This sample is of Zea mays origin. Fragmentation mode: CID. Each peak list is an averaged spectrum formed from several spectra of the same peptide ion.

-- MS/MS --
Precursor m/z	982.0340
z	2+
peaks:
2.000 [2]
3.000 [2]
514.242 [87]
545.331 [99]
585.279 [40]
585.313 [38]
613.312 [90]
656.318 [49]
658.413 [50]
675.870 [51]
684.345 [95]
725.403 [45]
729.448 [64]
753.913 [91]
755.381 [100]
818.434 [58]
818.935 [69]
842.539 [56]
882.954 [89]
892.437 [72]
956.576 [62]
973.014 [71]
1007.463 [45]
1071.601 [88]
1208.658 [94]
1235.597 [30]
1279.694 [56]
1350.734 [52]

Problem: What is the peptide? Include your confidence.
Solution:
1) VVEEGVAAHDNLAIGTVIR [99%]

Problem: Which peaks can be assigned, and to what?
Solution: 545.33 y5, 658.41 y6, 729.45 y7, 842.54 y8, 956.58 y9, 1071.60 y10, 1208.66 y11, 1279.69 y12, 1350.73 y13, 675.87 y13(2+), 725.40 y14(2+), 753.91 y15(2+), 818.43 y16(2+), 882.95 y17(2+), 514.24 b5, 613.31 b6, 684.35 b7, 755.38 b8, 892.44 b9, 1007.46 b10, 585.31 a6, 973.01 precursor-H2O(2+), 818.94 y16(2+) isotope

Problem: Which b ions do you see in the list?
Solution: b5, b6, b7, b8, b9 and b10.

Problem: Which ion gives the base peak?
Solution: The signal at m/z 755.381 is annotated b8: the first 8 residues (VVEEGVAA), charge 1+.

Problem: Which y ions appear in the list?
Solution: y5, y6, y7, y8, y9, y10, y11, y12, y13, y14, y15, y16 and y17.

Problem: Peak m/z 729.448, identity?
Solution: The annotation at m/z 729.448 is y7, which stands for the last 7 residues (AIGTVIR), charge 1+.